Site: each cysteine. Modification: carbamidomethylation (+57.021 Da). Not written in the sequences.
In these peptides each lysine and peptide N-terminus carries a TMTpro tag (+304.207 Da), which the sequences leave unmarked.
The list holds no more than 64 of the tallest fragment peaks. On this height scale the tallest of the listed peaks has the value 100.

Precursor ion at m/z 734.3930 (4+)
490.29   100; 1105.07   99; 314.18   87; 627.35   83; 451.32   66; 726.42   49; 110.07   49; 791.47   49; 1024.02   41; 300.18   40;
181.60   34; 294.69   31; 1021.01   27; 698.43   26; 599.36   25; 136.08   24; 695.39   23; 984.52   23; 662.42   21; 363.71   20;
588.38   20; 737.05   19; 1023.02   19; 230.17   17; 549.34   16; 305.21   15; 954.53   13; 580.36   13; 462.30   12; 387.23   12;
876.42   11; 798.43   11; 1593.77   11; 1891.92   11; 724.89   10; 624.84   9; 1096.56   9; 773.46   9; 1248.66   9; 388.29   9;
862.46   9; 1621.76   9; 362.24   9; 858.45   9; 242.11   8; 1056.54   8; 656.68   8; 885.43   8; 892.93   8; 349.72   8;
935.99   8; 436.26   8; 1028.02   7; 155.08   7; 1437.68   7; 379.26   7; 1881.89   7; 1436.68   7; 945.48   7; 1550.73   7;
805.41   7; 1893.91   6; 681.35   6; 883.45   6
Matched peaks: 451.32 is y1, 588.38 is y2, 294.69 is y2(2+), 773.46 is y5, 387.23 is y5(2+), 1248.66 is y10, 624.84 is y10(2+), 724.89 is y12(2+), 798.43 is y13(2+), 862.46 is y14(2+), 935.99 is y15(2+), 984.52 is y16(2+), 656.68 is y16(3+), 1056.54 is y18(2+), 1105.07 is y19(2+), 737.05 is y19(3+), 362.24 is b1, 490.29 is b2, 627.35 is b3, 314.18 is b3(2+), 726.42 is b4, 363.71 is b4(2+), 698.43 is y4-18, 1096.56 is y19-17(2+), 462.30 is a2, 599.36 is a3, 155.08 is int. PG, 242.11 is int. PGS, 110.07 is immonium H, 305.21 is intact tag
Assignment: GQHVPGSPFQFTVGPLGEGGAHK, carrying a sodium ion in place of a proton (+21.982 Da) at an undetermined site
Probability: 0.90

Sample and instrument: The material is from Mus musculus. Cleavage enzyme: trypsin. Acquisition: HCD on Orbitrap Eclipse.